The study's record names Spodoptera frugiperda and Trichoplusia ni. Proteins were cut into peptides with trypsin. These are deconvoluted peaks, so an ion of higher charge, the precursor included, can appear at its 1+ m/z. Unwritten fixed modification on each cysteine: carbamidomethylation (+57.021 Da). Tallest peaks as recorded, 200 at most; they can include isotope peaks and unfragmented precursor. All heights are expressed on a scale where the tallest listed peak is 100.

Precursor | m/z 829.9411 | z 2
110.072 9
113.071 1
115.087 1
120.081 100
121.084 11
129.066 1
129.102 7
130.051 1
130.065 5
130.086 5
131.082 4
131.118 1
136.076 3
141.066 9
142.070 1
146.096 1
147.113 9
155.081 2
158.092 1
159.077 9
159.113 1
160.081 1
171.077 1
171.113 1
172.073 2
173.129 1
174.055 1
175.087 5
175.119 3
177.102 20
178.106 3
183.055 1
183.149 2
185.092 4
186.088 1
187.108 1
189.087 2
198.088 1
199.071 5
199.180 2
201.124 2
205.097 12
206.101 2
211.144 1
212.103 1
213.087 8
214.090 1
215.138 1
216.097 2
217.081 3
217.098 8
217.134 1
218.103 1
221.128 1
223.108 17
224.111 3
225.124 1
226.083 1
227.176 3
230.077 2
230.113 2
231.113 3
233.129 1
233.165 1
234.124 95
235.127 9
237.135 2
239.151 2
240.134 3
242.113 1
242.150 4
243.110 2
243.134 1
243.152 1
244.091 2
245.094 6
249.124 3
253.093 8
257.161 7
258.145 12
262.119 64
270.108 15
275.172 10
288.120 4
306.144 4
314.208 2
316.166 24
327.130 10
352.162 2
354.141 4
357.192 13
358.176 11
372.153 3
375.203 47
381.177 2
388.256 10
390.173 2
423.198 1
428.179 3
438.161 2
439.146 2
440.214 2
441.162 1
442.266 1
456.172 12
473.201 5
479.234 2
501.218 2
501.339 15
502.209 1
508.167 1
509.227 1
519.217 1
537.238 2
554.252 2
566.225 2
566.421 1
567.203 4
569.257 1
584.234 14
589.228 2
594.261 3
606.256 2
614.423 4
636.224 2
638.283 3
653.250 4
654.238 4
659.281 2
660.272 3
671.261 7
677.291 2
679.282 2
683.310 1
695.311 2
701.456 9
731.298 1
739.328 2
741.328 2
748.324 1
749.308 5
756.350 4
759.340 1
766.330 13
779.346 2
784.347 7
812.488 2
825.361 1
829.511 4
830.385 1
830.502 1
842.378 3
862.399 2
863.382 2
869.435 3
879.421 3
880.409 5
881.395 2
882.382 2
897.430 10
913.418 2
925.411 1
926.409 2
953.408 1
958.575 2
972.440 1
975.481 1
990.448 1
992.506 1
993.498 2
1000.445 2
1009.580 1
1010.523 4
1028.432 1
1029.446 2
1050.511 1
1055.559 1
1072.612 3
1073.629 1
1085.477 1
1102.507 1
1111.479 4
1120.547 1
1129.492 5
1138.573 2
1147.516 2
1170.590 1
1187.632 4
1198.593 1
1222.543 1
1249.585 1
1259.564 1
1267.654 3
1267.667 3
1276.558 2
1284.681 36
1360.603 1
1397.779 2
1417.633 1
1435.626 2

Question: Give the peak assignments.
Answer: 147.113 y1 +K, 275.172 y2 +Q, 388.256 y3 +L, 501.339 y4 +L, 614.423 y5 +I, 701.456 y6 +S, 1187.632 y10, 1284.681 y11 +P, 262.119 b2 +NF, 375.203 b3 +L, 129.102 y1-H2O, 130.086 y1-NH3, 257.161 y2-H2O, 258.145 y2-NH3, 812.488 y7-NH3, 1170.590 y10-NH3, 1267.654 y11-NH3, 245.094 b2-NH3, 357.192 b3-H2O, 358.176 b3-NH3, 683.310 b6-H2O, 1028.432 b9-NH3, 234.124 a2, 173.129 int SI-CO, 183.149 int LP-CO, 185.092 int PD-CO, 198.088 int QS-H2O, 199.180 int IL-CO, 201.124 int SI, 211.144 int LP, 213.087 int PD, 216.097 int QS, 226.083 int NE-H2O, 227.176 int IL, 230.077 int DN, 242.150 int LQ, 244.091 int NE, 314.208 int SIL, 327.130 int PDN, 354.141 int NEQ-H2O, 372.153 int NEQ, 440.214 int LPDN, 442.266 int QSIL, 456.172 int PDNE, 584.234 int PDNEQ, 671.261 int PDNEQS, 120.081 Imm-F, 121.084 Imm-F isotope, 214.090 int PD isotope, 235.127 a2 isotope, 243.152 int LQ isotope

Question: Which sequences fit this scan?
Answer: NFLPDNEQSILLQK, probability 99%

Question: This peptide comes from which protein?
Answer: protein xylosyltransferase (SFRICE_000872, A0A2H1VNZ3, Spodoptera frugiperda), residues 806 to 819; the same sequence is also encoded elsewhere (other genes: 1).

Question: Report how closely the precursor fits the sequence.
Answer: The error is +0.1 ppm, given a calculated m/z of 829.9410.

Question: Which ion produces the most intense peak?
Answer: You are looking at Imm-F at m/z 120.081, which corresponds to the immonium ion of phenylalanine.